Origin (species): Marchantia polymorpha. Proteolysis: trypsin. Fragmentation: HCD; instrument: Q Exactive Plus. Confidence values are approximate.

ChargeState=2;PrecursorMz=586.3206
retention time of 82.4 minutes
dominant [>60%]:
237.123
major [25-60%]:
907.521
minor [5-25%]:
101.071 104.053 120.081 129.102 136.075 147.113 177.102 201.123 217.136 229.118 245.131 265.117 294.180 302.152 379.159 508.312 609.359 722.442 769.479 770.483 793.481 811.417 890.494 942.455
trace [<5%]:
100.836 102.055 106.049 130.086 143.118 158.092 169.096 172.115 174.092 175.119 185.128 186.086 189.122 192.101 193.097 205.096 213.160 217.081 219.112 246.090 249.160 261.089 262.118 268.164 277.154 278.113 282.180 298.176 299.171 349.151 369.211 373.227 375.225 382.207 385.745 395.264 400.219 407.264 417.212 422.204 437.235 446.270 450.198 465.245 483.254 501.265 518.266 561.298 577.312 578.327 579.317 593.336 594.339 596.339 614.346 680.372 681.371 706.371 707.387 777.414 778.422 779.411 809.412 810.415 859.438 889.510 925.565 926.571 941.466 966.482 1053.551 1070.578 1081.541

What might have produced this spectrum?
1. TYNALTTLFK: 99%

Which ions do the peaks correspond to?
120.081: imm(F), 129.102: y1-H2O, 130.086: y1-NH3, 136.075: imm(Y), 147.113: y1, 158.092: internal NA-CO, 185.128: internal AL, 186.086: internal NA, 237.123: a2, 265.117: b2, 277.154: y2-NH3, 278.113: internal YN, 294.180: y2, 299.171: internal NAL, 349.151: internal YNA, 379.159: b3, 400.219: internal NALT, 407.264: y3, 422.204: a4, 450.198: b4, 508.312: y4, 577.312: precursor-H2O^2, 609.359: y5, 722.442: y6, 793.481: y7, 889.510: y8-H2O, 890.494: y8-NH3, 907.521: y8, 1053.551: y9-NH3, 1070.578: y9
Another precursor seems to contribute: DLMESFGTLR [z=2] - 175.119: y1, 229.118: b2, 446.270: y4, 593.336: y5, 680.372: y6, 809.412: y7